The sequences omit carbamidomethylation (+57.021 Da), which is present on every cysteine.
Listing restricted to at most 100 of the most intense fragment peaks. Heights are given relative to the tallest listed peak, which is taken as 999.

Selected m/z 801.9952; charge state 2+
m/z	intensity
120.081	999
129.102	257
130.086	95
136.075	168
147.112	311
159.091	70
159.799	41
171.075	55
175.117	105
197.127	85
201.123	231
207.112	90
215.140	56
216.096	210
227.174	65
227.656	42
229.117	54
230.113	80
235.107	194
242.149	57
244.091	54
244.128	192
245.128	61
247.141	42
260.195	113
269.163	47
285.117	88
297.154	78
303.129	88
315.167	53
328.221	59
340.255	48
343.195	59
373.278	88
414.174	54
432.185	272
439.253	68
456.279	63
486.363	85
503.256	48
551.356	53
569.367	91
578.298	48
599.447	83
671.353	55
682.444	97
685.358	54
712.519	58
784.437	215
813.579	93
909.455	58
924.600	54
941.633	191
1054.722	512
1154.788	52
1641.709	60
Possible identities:
1) FSNTVLQTLLILLK, very high
Molecular formula: C76H131N17O20
Calculated monoisotopic mass: 1601.9756 Da
Matched intensity: 71%
Bond coverage: 9 of 13
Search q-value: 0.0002
Protein: Vesicle-fusing ATPase (PHATRDRAFT_12620, B7G0L9)
Location: 412-425
Taxon: Phaeodactylum tricornutum
Residues the ladder does not order: F1-S2, N3-V5, T8-L9
Assignments: 147.112 [y1 +K], 260.195 [y2 +L], 373.278 [y3 +L], 486.363 [y4 +I], 599.447 [y5 +L], 813.579 [y7 +TL], 941.633 [y8 +Q], 1054.722 [y9 +L], 235.107 [b2 +FS], 129.102 [y1-H2O], 130.086 [y1-NH3], 924.600 [y8-NH3], 432.185 [b4-H2O], 207.112 [a2], 197.127 [TL-H2O internal], 201.123 [TV internal], 215.140 [TL internal], 216.096 [NT internal], 227.174 [LL internal], 230.113 [QT internal], 242.149 [LQ internal], 285.117 [SNT-H2O internal], 297.154 [NTV-H2O internal], 303.129 [SNT internal], 315.167 [NTV internal], 328.221 [TLL internal], 340.255 [LLI internal], 343.195 [LQT internal], 456.279 [LQTL internal], 120.081 [F immonium]

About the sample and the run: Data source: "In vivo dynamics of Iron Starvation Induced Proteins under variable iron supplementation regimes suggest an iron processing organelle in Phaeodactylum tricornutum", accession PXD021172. The sample analysed here came from Phaeodactylum tricornutum. Recorded for this sample: material: cells. Proteins were proteolysed with trypsin. Run on Q Exactive Plus.